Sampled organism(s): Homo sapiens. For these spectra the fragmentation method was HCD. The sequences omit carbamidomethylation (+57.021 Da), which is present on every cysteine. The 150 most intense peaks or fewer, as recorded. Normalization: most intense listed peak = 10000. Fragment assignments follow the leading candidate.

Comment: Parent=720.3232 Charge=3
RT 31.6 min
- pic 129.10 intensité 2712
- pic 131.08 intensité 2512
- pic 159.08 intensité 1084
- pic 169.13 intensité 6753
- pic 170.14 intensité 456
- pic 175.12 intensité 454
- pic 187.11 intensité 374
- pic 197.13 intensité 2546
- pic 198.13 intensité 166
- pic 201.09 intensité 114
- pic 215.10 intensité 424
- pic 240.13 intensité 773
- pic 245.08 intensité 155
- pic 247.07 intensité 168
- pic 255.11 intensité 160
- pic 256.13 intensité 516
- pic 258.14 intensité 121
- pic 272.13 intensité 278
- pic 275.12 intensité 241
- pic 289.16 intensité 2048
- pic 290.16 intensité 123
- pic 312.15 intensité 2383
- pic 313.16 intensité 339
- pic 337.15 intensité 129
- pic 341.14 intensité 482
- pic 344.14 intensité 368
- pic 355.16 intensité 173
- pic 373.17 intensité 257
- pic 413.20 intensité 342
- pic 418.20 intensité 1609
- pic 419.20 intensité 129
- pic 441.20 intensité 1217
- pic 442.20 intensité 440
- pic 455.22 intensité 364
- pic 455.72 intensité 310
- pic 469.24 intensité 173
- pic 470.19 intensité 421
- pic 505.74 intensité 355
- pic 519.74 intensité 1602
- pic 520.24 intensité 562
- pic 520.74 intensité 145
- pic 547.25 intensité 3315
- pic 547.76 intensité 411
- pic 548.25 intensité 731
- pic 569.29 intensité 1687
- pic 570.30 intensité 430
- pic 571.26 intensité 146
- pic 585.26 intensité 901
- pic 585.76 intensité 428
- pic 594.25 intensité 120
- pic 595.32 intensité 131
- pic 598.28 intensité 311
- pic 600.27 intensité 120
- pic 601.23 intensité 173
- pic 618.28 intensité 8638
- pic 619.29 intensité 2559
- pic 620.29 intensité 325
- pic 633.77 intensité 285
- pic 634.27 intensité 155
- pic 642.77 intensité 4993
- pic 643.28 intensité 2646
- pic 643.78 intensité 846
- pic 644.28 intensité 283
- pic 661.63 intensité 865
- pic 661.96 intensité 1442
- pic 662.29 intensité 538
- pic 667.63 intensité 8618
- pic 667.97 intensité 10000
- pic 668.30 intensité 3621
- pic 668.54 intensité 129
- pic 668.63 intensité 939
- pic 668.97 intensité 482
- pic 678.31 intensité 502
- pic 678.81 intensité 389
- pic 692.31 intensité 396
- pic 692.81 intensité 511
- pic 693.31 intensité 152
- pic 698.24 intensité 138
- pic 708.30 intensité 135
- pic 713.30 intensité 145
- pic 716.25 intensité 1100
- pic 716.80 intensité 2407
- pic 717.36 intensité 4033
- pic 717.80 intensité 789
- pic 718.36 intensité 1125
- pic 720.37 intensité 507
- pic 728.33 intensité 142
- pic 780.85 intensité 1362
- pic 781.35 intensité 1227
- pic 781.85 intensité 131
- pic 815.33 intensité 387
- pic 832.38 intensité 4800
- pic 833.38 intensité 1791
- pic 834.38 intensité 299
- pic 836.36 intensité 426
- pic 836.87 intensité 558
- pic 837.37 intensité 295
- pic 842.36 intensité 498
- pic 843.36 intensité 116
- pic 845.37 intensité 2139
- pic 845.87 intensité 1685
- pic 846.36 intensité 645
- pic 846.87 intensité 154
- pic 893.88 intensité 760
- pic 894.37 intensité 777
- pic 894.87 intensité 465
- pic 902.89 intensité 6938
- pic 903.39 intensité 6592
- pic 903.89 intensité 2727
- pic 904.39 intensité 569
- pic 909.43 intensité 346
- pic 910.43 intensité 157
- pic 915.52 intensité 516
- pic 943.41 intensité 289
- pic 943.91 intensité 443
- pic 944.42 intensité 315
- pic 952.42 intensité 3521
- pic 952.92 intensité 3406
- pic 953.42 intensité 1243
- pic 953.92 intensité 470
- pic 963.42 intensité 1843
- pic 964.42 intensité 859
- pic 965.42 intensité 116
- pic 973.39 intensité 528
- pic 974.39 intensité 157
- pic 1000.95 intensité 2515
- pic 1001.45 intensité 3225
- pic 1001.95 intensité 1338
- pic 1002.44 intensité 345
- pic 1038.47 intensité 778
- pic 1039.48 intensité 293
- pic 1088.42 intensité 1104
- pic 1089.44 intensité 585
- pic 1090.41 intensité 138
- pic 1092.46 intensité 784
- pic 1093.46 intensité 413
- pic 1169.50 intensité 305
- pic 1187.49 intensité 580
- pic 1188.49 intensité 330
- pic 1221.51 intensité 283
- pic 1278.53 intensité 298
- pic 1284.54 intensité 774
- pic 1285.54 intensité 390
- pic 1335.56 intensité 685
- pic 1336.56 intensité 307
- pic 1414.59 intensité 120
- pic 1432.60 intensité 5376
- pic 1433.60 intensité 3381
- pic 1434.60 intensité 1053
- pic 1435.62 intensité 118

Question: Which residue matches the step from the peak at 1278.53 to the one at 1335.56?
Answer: The spacing of 57.03 matches glycine (G), whose residue mass is 57.02.

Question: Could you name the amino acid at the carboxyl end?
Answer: R, arginine.

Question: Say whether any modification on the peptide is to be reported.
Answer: None.

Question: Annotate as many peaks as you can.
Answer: 131.08 -> a2; 159.08 -> b2; 169.13 -> int. PV-CO; 170.14 -> int. PV-CO isotope; 175.12 -> y1; 187.11 -> int. VD-CO; 197.13 -> int. PV; 198.13 -> int. PV isotope; 201.09 -> int. AE; 215.10 -> int. VD; 240.13 -> int. EK-H2O; 245.08 -> int. DE; 247.07 -> int. MD; 256.13 -> b3; 258.14 -> int. EK; 272.13 -> y2-NH3; 289.16 -> y2; 290.16 -> y2 isotope; 312.15 -> int. PVD; 313.16 -> int. PVD isotope; 341.14 -> int. PGGE; 344.14 -> int. VDE; 355.16 -> int. DEK-H2O; 373.17 -> int. DEK; 418.20 -> y3; 419.20 -> y3 isotope; 441.20 -> int. PVDE; 442.20 -> int. PVDE isotope; 470.19 -> int. PGGEE; 547.25 -> y4; 548.25 -> y4 isotope; 569.29 -> int. PVDEK; 570.30 -> int. PVDEK isotope; 600.27 -> y5-H2O; 618.28 -> y5; 619.29 -> y5 isotope; 620.29 -> y5 2nd isotope; 667.63 -> y18+++; 667.97 -> y18+++ isotope; 668.30 -> y18+++ 2nd isotope; 668.63 -> y18+++ 3rd isotope; 713.30 -> b14-NH3++; 716.80 -> y13++; 717.36 -> y6; 718.36 -> y6 isotope; 780.85 -> y14++; 781.35 -> y14++ isotope; 781.85 -> y14++ 2nd isotope; 832.38 -> y7; 833.38 -> y7 isotope; 834.38 -> y7 2nd isotope; 836.36 -> y15-H2O++; 836.87 -> y15-NH3++; 837.37 -> y15-NH3++ isotope; 845.37 -> y15++; 845.87 -> y15++ isotope; 893.88 -> y16-H2O++; 902.89 -> y16++; 903.39 -> y16++ isotope; 903.89 -> y16++ 2nd isotope; 904.39 -> y16++ 3rd isotope; 943.41 -> y17-H2O++; 943.91 -> y17-NH3++; 944.42 -> y17-NH3++ isotope; 952.42 -> y17++; 952.92 -> y17++ isotope; 953.42 -> y17++ 2nd isotope; 953.92 -> y17++ 3rd isotope; 963.42 -> y8; 964.42 -> y8 isotope; 965.42 -> y8 2nd isotope; 1000.95 -> y18++; 1001.45 -> y18++ isotope; 1001.95 -> y18++ 2nd isotope; 1002.44 -> y18++ 3rd isotope; 1092.46 -> y9; 1093.46 -> y9 isotope; 1221.51 -> y10; 1278.53 -> y11; 1335.56 -> y12; 1336.56 -> y12 isotope; 1414.59 -> y13-H2O; 1432.60 -> y13; 1433.60 -> y13 isotope; 1434.60 -> y13 2nd isotope

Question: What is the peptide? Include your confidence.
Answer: SAPVDEKPGGEEMDVAEENR [0.99]